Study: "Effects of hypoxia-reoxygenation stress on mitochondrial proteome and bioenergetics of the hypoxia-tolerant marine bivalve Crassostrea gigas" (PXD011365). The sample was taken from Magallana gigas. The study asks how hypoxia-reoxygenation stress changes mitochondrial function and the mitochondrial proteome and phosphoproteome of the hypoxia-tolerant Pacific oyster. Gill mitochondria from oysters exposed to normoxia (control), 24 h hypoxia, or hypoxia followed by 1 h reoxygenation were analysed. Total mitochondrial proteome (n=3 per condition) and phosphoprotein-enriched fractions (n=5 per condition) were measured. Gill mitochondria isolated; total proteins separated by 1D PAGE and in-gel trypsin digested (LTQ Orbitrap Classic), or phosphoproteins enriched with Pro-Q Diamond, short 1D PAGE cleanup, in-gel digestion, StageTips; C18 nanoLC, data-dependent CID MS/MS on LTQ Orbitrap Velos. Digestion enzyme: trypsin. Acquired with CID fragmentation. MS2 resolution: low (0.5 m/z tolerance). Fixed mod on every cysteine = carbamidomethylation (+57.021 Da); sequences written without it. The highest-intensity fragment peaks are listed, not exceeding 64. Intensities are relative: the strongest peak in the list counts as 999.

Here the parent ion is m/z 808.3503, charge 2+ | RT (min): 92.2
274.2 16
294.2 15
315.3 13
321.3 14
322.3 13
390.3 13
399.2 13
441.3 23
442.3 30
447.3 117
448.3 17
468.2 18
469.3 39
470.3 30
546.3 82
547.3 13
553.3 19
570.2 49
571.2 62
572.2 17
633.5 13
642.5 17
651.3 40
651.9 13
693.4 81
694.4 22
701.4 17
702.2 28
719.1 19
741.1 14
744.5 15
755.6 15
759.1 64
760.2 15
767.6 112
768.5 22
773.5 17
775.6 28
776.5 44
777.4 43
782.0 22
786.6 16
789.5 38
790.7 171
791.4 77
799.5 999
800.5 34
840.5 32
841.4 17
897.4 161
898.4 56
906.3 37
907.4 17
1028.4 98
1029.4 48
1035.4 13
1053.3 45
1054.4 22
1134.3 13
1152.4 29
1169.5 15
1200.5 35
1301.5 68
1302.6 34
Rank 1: QWTGDMGFM(ox)VGTNR - high
Elemental formula: C68H102N20O22S2 | Theoretical neutral mass: 1614.6919 Da | Precursor error: -3.6 ppm | Matched intensity: 67% | Bond coverage: 8 of 13 | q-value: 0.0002 | Residues the ladder does not order: Q1-W2, G4-D5, G11-R14
Fragment assignments:
447.3	y4
448.3	y4 isotope
546.3	y5
547.3	y5 isotope
570.2	b5-H2O
571.2	b5-NH3
572.2	b5-NH3 isotope
651.3	y12^2
693.4	y6
694.4	y6 isotope
702.2	b6-NH3
799.5	prec-H2O^2
840.5	y7
841.4	y7 isotope
897.4	y8
898.4	y8 isotope
906.3	b8-NH3
907.4	b8-NH3 isotope
1028.4	y9
1029.4	y9 isotope
1053.3	b9-NH3
1054.4	b9-NH3 isotope
1152.4	b10-NH3
1169.5	b10
1200.5	y11
1301.5	y12
1302.6	y12 isotope